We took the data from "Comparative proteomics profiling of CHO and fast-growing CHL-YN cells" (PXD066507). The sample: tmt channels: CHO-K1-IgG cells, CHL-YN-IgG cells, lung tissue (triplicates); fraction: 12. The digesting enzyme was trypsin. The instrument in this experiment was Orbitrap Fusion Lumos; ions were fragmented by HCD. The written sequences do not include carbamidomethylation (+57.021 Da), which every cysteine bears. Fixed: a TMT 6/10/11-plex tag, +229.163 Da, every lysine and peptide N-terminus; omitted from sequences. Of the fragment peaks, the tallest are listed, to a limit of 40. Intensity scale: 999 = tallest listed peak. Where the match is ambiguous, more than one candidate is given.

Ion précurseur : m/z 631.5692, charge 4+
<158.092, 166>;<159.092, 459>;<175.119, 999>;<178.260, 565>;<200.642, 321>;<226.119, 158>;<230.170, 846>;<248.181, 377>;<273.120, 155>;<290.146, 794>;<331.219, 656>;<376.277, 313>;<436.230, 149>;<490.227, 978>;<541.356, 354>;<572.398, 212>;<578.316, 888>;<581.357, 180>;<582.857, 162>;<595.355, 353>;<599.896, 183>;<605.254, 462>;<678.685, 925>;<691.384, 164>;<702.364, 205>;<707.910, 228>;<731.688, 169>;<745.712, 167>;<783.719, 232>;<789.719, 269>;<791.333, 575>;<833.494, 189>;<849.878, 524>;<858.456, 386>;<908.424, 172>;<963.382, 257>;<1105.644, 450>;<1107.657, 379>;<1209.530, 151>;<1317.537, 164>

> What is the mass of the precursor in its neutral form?
2522.248 Da; that is (m/z − 1.00728) times 4.

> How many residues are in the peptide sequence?
The peptide is 19 residues long.

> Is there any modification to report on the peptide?
No, nothing to report.

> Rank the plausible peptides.
- TPLQRPQRPQEGDWDAEDR	confident

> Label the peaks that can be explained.
158.092  y1-NH3
159.092  W immonium
175.119  y1
226.119  int PQ
230.170  intact tag
273.120  y2-NH3
290.146  y2
331.219  b1
490.227  y4
541.356  b3
578.316  b13+++
595.355  b8-NH3++
605.254  y5
678.685  b15+++
702.364  b16+++
707.910  b10-NH3++
731.688  y18+++
783.719  b18+++
791.333  y6
849.878  y14++
858.456  b13-NH3++
963.382  y8
1317.537  y11

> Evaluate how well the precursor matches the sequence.
The m/z should be 631.5689 in theory, so the error is +0.5 ppm.

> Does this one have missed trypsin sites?
Missed cleavages: none.